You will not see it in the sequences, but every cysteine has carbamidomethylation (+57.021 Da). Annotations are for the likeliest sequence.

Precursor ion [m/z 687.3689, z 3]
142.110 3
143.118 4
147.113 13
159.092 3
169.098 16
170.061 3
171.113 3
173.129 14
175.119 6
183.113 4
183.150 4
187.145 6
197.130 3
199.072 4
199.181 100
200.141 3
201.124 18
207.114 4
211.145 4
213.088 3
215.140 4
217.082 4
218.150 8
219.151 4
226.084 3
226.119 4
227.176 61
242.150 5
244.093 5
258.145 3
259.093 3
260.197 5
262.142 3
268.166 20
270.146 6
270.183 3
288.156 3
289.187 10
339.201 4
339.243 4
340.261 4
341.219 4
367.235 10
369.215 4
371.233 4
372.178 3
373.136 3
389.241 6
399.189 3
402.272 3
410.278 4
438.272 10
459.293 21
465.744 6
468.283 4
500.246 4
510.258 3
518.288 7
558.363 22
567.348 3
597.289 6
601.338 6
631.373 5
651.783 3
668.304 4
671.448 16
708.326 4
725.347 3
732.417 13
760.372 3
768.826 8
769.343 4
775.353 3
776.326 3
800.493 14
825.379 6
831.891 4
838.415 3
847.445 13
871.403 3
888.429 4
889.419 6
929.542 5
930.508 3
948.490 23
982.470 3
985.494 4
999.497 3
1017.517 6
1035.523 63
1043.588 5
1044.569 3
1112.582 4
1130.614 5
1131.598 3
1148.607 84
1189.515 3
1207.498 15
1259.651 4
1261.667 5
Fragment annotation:
| m/z | ion |
|---|---|
| 147.11 | y1 |
| 173.13 | a2 |
| 183.11 | b2-18 |
| 200.14 | y2-18 |
| 201.12 | b2 |
| 218.15 | y2 |
| 242.15 | int(GLA) |
| 268.17 | int(PAV) |
| 270.15 | int(TPA) |
| 270.18 | a3 |
| 289.19 | y3 |
| 341.22 | a4 |
| 367.24 | int(PAVV) |
| 369.22 | b4 |
| 372.18 | int(EEI) |
| 373.14 | int(ENE) |
| 402.27 | y4 |
| 438.27 | int(PAVVA) |
| 459.29 | y5 |
| 468.28 | b5 |
| 558.36 | y6 |
| 567.35 | b6 |
| 601.34 | int(PAVVAY) |
| 671.45 | y7 |
| 800.49 | y8 |
| 929.54 | y9 |
| 1017.52 | b10 |
| 1043.59 | y10 |
| 1259.65 | y12 |
Sequence: VTPAVVAYSENEEIVGLAAK
P(correct): 99%
Mods: none
Mass error: +0.6 ppm
Protein match: Heat shock 70 kDa protein 14 (HSPA14, Q0VDF9)
Location: 34-53
Residues whose order the peaks leave open: V1-T2, P3-A4, A7-Y8, S9-E10
Probably mixed in: LILSTDTLEELK, 2+, precursor 687.89. Ions: b2 227.18, y2 260.20, b3 340.26, y3 389.24, y5 631.37, y6 732.42, y7 847.45, y8 948.49, y9 1035.52, y10 1148.61

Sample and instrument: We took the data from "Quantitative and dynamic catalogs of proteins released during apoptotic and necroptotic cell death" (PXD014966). organism=Homo sapiens. Sample conditions: time: 7 h; method: label-free. Cleaved with trypsin. The data were collected using HCD fragmentation.